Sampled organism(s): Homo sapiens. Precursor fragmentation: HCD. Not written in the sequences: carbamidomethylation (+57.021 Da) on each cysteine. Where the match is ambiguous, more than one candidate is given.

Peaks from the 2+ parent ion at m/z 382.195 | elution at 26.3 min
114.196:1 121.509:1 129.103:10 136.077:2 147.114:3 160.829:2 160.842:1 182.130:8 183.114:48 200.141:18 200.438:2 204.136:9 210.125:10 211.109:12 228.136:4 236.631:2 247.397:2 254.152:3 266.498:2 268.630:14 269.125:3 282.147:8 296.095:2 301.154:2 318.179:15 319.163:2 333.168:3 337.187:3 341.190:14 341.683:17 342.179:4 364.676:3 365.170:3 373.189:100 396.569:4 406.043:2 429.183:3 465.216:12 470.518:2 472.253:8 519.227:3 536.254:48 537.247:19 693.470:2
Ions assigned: 129.103 = y1-H2O; 147.114 = y1; 200.141 = a2; 204.136 = y2; 210.125 = b2-H2O; 211.109 = b2-NH3; 228.136 = b2; 236.631 = y5-CH4SO++; 268.630 = y5++; 282.147 = b3-NH3; 301.154 = y3-NH3; 318.179 = y3; 373.189 = prec-H2O++; 429.183 = b4-NH3; 465.216 = y4; 472.253 = y5-CH4SO; 519.227 = y5-NH3; 536.254 = y5
ID: QVAM[Oxidation]NGK
ID confidence: 0.99
Alternative assignments: none found
Chemical formula: C30H54N10O11S | Calculated monoisotopic mass: 762.3694 Da | Intensity explained: 65% | Cleavages seen: 5 of 6 | Source protein: Aspartyl aminopeptidase (DNPEP, Q9ULA0) | Protein positions: 12-18 | Species: Homo sapiens | Observed mass: 762.375 Da